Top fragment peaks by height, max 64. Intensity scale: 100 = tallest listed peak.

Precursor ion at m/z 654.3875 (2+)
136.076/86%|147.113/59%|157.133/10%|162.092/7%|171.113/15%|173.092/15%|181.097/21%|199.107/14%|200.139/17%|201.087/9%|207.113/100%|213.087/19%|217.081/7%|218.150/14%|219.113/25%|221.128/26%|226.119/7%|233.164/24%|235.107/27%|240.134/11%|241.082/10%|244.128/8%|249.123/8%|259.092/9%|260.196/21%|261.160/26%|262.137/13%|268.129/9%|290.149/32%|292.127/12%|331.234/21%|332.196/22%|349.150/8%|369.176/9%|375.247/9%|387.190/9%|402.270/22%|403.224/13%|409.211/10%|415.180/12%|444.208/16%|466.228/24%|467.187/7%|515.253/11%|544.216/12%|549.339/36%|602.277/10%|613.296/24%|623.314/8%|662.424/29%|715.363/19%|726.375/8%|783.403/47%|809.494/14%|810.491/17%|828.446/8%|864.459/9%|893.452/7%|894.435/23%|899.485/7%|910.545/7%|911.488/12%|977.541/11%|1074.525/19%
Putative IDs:
#1 GSIDHILAGLIAK	90%
Calculated mass: 1306.7609 Da; Explained intensity: 13%; Source protein: Periplasmic tricarboxylate binding receptor (TctC) (tctC, Q1LHF5)
Peak identities:
m/z 147.113: y1
m/z 331.234: y3
m/z 200.139: y2-H2O
m/z 218.150: y2
m/z 240.134: b3-H2O
m/z 977.541: b10
m/z 864.459: b9
m/z 623.314: b6
Probably mixed in: SFYQGLFGFDK, charge 2, m/z 654.82; its peaks: b2 235.107, y3 409.211, y4 466.228, y5 613.296, y7 783.403, y9 1074.525

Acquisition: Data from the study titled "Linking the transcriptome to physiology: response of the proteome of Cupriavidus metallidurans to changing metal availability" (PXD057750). The biological source of the sample is Cupriavidus metallidurans CH34. The peptides result from digestion with trypsin. These are HCD spectra acquired on Orbitrap Exploris 480.